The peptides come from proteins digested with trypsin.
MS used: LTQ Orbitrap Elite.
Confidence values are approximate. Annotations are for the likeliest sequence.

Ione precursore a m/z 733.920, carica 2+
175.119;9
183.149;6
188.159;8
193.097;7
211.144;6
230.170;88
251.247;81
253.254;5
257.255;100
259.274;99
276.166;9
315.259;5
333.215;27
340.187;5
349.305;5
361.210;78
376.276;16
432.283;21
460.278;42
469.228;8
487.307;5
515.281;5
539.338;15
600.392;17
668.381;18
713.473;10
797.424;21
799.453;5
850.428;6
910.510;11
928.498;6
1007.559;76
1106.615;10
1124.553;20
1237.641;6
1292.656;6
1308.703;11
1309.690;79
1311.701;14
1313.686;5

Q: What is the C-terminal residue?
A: Residue: lysine (K).

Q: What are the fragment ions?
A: 230.170 tag ion; 333.215 a1; 340.187 internal PLE; 361.210 b1; 376.276 y1; 432.283 a2; 460.278 b2; 469.228 internal PLEE; 539.338 y2; 668.381 y3; 797.424 y4; 799.453 b5; 910.510 y5; 928.498 b6; 1007.559 y6

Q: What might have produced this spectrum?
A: (tmt)-MVPLEEYK(tmt) [99%]

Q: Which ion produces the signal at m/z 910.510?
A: The peak at m/z 910.510 is y5: the last 5 residues (LEEYK), charge 1+.

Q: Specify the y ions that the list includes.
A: y1, y2, y3, y4, y5 and y6.

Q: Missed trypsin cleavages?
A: No missed sites.